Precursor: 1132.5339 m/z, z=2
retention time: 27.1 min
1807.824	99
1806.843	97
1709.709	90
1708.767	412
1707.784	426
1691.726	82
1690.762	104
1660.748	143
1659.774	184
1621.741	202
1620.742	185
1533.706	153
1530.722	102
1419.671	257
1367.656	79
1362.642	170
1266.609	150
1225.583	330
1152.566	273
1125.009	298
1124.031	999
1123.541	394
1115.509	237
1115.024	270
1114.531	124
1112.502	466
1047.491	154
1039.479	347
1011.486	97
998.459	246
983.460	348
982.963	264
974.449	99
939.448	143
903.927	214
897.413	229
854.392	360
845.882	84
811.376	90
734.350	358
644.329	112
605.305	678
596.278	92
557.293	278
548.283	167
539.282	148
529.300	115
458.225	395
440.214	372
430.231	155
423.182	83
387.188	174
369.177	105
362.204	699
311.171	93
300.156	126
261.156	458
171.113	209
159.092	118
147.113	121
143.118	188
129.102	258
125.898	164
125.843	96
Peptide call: GLESAVSSNGHLNTYEGWTNK
Confidence: confident, 99%
Close rivals: none close
Mods: none; Chemical formula: C97H146N28O35; Monoisotopic mass: 2263.0505 Da; Order taken from the database: G1-L2
What each peak is: 147.11 y1, 261.16 y2, 362.20 y3, 548.28 y4, 605.31 y5, 734.35 y6, 897.41 y7, 998.46 y8, 1112.50 y9, 1225.58 y10, 1362.64 y11, 1419.67 y12, 1533.71 y13, 1620.74 y14, 1707.78 y15, 854.39 y15(2+), 1806.84 y16, 903.93 y16(2+), 939.45 y17(2+), 982.96 y18(2+), 1047.49 y19(2+), 171.11 b2, 300.16 b3, 387.19 b4, 458.23 b5, 557.29 b6, 644.33 b7, 1039.48 b11, 1152.57 b12, 1266.61 b13, 1367.66 b14, 1530.72 b15, 1659.77 b16, 129.10 y1-H2O, 1690.76 y15-NH3, 845.88 y15-NH3(2+), 974.45 y18-NH3(2+), 369.18 b4-H2O, 440.21 b5-H2O, 539.28 b6-H2O, 143.12 a2, 430.23 a5, 529.30 a6, 1011.49 a11, 1124.03 parent-NH3(2+), 159.09 W immonium, 983.46 y18(2+) M+1, 1621.74 y14 M+1

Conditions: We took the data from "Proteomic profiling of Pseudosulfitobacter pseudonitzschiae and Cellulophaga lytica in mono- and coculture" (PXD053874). Species listed for the study: Cellulophaga lytica and Pseudosulfitobacter pseudonitzschiae. Sample conditions: material: cells from agar colonies; medium: RMAR agar (1.2% agar). The peptides come from proteins digested with trypsin. Spectra from Orbitrap Exploris 480, fragmentation method HCD.